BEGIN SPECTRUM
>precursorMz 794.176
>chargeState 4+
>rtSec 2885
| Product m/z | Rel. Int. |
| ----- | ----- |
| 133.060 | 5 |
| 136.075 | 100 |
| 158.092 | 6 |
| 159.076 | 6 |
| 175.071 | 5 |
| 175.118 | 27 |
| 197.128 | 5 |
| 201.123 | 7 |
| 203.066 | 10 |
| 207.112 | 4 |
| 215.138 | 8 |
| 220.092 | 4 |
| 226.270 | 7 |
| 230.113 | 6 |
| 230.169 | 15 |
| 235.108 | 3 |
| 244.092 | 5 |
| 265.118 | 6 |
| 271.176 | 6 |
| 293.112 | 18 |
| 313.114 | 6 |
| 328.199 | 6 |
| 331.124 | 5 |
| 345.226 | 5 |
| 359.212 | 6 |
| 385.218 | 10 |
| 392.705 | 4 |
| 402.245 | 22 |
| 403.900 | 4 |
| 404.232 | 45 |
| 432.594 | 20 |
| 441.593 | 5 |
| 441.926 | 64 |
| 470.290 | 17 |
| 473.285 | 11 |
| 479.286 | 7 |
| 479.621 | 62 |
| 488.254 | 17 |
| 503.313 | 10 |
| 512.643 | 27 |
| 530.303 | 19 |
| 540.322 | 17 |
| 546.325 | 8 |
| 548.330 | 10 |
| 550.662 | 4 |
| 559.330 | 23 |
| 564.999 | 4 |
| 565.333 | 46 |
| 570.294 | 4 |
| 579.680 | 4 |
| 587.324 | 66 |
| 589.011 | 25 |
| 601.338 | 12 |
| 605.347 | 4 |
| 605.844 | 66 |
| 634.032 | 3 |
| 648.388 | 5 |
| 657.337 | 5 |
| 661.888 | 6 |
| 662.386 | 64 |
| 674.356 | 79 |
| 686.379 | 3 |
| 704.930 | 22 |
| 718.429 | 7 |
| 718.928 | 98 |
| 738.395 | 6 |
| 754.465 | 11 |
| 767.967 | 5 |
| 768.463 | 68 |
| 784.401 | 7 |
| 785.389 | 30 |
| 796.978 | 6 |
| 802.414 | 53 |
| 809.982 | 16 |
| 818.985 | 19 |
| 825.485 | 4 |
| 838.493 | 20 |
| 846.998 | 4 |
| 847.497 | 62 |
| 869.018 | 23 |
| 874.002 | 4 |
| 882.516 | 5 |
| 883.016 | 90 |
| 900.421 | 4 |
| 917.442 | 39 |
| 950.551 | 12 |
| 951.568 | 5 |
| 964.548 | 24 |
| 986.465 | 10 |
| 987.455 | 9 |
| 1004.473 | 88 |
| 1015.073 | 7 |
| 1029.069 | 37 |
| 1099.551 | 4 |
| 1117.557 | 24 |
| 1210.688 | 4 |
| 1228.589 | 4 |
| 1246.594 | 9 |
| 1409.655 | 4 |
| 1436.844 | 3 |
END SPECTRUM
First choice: (+229.16)-EEIHK(+229.16)DLLVTGAYEISDQSGGAGGLR (0.99)
Modifications: a TMT 6/10/11-plex tag on the N-terminus and a TMT 6/10/11-plex tag on K5; Formula: C132[13C]8H227N35[15N]2O46; Calculated mass: 3172.6770 Da; Intensity explained: 86%; Cleavages seen: 24 of 25; From protein: Transmembrane emp24 domain-containing protein 10 (TMED10, P49755); Location: 46-71; Species: Homo sapiens; Observed mass: 3172.675 Da
Labelled peaks: y_1 at 175.12; y_3 at 345.23; y_4 at 402.25; y_5 at 473.29; y_6 at 530.30; y_7 at 587.32; y_8 at 674.36; y_9 at 802.41; y_10 at 917.44; y_11 at 1004.47; y_12 at 1117.56; y_13 at 1246.59; y_14 at 1409.66; b_1 at 359.21; b_2 at 488.25; b_3 at 601.34; b_4 at 738.40; b_5^2 at 548.33; b_6 at 1210.69; b_6^2 at 605.84; b_6^3 at 404.23; b_7^2 at 662.39; b_7^3 at 441.93; b_8 at 1436.84; b_8^2 at 718.93; b_8^3 at 479.62; b_9^2 at 768.46; b_9^3 at 512.64; b_10^2 at 818.99; b_10^3 at 546.33; b_11^2 at 847.50; b_11^3 at 565.33; b_12^2 at 883.02; b_12^3 at 589.01; b_13^2 at 964.55; b_14^2 at 1029.07; b_14^3 at 686.38; y_1-17 at 158.09; y_2-17 at 271.18; y_3-17 at 328.20; y_4-17 at 385.22; y_7-17 at 570.29; y_9-18 at 784.40; y_9-17 at 785.39; y_9-18^2 at 392.71; y_10-17 at 900.42; y_11-18 at 986.47; y_11-17 at 987.46; y_12-18 at 1099.55; y_13-18 at 1228.59; b_10-18^2 at 809.98; b_11-18^2 at 838.49; b_12-18^2 at 874.00; internal-TG at 159.08; internal-SD-28 at 175.07; internal-VT at 201.12; internal-SD at 203.07; internal-AY-28 at 207.11; internal-TGA at 230.11; internal-AY at 235.11; internal-DQ at 244.09; internal-YE-28 at 265.12; internal-YE at 293.11; internal-SDQ-18 at 313.11; internal-SDQ at 331.12; imm. Y at 136.08; cleaved tag at 230.17

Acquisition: Material from Homo sapiens was analysed. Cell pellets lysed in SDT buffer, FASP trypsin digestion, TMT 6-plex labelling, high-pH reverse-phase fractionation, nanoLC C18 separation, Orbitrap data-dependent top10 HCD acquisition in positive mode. Experimental condition: strain: SaOS-2; material: osteosarcoma cells; tmt mix: MST4 overexpression and empty vector control, three replicates each. Protein digestion was performed with trypsin. Fragment spectra were generated by HCD and measured on Orbitrap Fusion.